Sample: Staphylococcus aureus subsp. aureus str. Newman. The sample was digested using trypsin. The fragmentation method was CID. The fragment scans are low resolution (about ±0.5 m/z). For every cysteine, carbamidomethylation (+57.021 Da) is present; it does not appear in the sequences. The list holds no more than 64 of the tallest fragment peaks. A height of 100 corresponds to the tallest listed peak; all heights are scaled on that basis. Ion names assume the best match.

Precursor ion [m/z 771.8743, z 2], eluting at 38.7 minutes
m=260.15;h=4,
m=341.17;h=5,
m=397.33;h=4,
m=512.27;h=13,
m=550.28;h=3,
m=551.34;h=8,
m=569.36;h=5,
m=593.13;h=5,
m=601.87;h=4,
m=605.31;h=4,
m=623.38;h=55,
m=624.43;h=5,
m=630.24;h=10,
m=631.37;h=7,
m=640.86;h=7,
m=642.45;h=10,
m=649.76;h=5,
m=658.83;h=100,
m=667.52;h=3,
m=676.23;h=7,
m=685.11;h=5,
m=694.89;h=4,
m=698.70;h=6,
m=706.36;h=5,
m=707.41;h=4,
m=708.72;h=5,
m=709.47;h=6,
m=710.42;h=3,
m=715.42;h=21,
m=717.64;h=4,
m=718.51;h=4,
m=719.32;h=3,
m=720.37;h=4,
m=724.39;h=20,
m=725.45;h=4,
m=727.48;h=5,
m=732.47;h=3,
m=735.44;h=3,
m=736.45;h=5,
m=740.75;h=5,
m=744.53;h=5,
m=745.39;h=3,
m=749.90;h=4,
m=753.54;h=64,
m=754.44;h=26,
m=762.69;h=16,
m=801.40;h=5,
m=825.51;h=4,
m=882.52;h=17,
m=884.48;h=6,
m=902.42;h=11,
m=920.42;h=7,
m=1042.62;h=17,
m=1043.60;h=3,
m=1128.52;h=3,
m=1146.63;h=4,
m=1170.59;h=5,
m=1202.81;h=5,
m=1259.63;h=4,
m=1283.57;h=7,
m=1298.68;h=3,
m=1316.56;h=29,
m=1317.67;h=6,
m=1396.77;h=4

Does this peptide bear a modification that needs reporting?
Modifications to report: none.

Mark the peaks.
658.83 -> y12(2+); 623.38 -> y5; 1316.56 -> y12; 715.42 -> y13(2+); 724.39 -> y6; 1042.62 -> y9; 882.52 -> y8; 762.69 -> prec-H2O(2+); 902.42 -> b9-H2O; 630.24 -> y11(2+); 642.45 -> b12(2+); 1283.57 -> b12; 920.42 -> b9; 1317.67 -> y12 iso1; 624.43 -> y5 iso1; 801.40 -> b8-H2O; 341.17 -> b4; 397.33 -> y3; 825.51 -> y7; 725.45 -> y6 iso1; 1396.77 -> b13; 1146.63 -> b11; 601.87 -> y10(2+); 260.15 -> y2; 1259.63 -> y11; 605.31 -> y5-H2O; 1298.68 -> y12-H2O; 1043.60 -> y9 iso1; 1128.52 -> b11-H2O

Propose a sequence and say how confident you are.
LIGGCCGTTPEHIK 0.99

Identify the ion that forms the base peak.
m/z 658.83, ion y12(2+), the last 12 residues (GGCCGTTPEHIK), charge 2+.

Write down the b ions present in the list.
b4, b9, b11, b12 and b13.

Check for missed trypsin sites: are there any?
None present.